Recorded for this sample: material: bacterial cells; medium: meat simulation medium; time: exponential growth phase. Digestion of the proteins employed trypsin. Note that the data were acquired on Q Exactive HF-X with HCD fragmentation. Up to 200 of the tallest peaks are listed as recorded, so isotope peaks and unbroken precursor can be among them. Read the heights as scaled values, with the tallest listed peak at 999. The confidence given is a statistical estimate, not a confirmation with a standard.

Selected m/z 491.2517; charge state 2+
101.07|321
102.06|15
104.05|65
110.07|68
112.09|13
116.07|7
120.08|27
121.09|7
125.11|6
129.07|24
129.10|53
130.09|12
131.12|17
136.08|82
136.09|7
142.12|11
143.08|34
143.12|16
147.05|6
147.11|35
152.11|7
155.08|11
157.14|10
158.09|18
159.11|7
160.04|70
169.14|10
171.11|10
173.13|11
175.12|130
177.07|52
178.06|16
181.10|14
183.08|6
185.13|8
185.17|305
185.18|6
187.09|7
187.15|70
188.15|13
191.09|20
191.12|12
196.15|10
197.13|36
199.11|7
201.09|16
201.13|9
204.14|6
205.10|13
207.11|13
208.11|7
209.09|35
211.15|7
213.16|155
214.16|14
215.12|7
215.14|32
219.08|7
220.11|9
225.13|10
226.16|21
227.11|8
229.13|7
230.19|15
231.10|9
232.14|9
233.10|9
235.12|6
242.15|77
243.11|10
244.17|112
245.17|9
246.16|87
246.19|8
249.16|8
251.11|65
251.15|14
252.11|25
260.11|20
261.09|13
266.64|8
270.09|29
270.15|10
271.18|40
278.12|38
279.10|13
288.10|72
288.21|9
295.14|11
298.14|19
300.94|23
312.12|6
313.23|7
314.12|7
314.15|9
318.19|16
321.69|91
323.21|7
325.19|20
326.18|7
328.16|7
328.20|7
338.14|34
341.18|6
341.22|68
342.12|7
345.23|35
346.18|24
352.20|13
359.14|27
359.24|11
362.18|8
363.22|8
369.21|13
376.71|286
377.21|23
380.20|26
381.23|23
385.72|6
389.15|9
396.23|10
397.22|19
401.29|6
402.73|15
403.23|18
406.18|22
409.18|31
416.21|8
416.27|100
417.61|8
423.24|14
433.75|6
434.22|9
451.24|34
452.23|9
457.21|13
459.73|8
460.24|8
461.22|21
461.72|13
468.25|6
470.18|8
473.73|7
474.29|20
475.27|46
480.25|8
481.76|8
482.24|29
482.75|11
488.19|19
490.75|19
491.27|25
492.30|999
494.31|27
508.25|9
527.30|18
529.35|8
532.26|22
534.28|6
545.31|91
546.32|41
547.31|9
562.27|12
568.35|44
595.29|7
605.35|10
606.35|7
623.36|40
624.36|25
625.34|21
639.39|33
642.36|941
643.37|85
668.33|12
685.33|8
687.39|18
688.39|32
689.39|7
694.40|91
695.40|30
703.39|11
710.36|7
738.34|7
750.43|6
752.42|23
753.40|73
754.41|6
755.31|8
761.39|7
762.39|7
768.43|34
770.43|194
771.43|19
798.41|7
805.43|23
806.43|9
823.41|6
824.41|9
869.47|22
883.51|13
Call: [Formyl]-MQAEIHPK, tentative
Observed mass: 980.489 Da
Assigned peaks:
101.07 → imm(Q)
102.06 → imm(E)
104.05 → imm(M)
110.07 → imm(H)
129.10 → y1-H2O+
130.09 → y1-NH3+
147.11 → y1+
160.04 → b1+
226.16 → y2-H2O+
244.17 → y2+
245.17 → y2+ 13C
260.11 → a2+
270.09 → b2-H2O+
288.10 → b2+
342.12 → b3-NH3+
359.14 → b3+
363.22 → y3-H2O+
381.23 → y3+
402.73 → y7-H2O++
470.18 → b4-H2O+
482.24 → prec-H2O++
482.75 → prec-H2O++ 13C
488.19 → b4+
494.31 → y4+
605.35 → y5-H2O+
606.35 → y5-H2O+ 13C
623.36 → y5+
624.36 → y5+ 13C
694.40 → y6+
695.40 → y6+ 13C
738.34 → b6+
805.43 → y7-NH3+
806.43 → y7-NH3+ 13C